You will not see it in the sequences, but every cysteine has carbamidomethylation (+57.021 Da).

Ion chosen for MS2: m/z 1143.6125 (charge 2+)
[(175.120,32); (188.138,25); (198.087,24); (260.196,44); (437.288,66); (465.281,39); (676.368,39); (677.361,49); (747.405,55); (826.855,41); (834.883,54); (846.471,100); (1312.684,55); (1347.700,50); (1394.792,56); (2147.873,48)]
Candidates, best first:
#1 VAFTGSTEVGHLIQVAAGSSNLK, probability 0.90
Molecular formula: C100H164N28O33
Bonds covered: 6 of 22
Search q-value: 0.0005
Residues the ladder does not order: V1-V9, G10-I13, A17-N21, L22-K23
Marked peaks: y2 (260.20); y7 (676.37); y8 (747.41); y9 (846.47); b13 (1312.68); y14 (1394.79)

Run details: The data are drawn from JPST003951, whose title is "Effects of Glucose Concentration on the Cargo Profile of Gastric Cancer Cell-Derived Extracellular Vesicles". Organism: Mus musculus. Experimental condition: strain: GAN-KP gastric cancer cells; material: extracellular vesicles from conditioned medium. Digestion: trypsin. Instrument used: Q Exactive.